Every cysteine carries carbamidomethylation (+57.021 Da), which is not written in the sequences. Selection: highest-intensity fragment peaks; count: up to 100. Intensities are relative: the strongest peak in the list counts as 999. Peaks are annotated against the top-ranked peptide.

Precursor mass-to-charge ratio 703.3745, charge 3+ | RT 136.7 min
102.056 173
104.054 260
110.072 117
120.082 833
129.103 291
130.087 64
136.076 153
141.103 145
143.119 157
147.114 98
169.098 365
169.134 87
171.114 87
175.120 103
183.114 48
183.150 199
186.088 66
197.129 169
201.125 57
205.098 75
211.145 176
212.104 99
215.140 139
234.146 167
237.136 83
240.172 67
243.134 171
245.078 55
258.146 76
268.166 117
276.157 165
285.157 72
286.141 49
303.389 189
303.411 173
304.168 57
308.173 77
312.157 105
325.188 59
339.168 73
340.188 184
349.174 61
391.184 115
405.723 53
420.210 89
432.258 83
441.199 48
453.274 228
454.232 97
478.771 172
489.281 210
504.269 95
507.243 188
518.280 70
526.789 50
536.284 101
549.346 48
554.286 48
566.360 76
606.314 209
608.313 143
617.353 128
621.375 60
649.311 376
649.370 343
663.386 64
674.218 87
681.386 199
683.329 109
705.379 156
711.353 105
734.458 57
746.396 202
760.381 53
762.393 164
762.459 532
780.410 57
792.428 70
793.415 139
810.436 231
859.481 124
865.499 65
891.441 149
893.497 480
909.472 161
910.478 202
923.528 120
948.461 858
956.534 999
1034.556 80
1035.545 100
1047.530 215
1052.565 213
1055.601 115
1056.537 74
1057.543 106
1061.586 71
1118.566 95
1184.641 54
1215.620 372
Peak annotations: 175.120 [y1 +R]; 432.258 [y4 +GSL]; 489.281 [y5 +G]; 649.311 [y6 +C]; 762.393 [y7 +L]; 891.441 [y8 +E]; 948.461 [y9 +G]; 1047.530 [y10 +V]; 1118.566 [y11 +A]; 1215.620 [y12 +P]; 608.313 [y12^2]; 237.136 [b2 +VH]; 308.173 [b3 +A]; 536.284 [b5 +LD]; 649.370 [b6 +L]; 325.188 [b6^2]; 762.459 [b7 +L]; 893.497 [b8 +M]; 1061.586 [b10 +PA]; 518.280 [b5-18]; 621.375 [a6]; 734.458 [a7]; 865.499 [a8]; 258.146 [int GSL]; 268.166 [int PAV]; 286.141 [int VGE]; 454.232 [int PAVGE]; 102.056 [imm. E]; 104.054 [imm. M]; 110.072 [imm. H]
Proposed sequence: VHALDLLMPAVGELCGGSLR - 0.99
Modified residues: only the fixed ones | Organism: Drosophila melanogaster | Precursor neutral mass: 2107.102 Da
Looks chimeric with: QLKPVDELEVPLELIDEK, 3+, precursor 703.06. Ions: 147.114 [y1]; 276.157 [y2]; 391.184 [y3]; 504.269 [y4]; 617.353 [y5]; 746.396 [y6]; 810.436 [b7]; 859.481 [y7]; 923.528 [b8]; 956.534 [y8]; 1052.565 [b9]; 1055.601 [y9]; 1184.641 [y10]

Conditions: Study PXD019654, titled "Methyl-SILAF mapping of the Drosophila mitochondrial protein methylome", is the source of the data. The sample under study is from Drosophila melanogaster. The enzyme used for digestion was trypsin. Ions fragmented via HCD.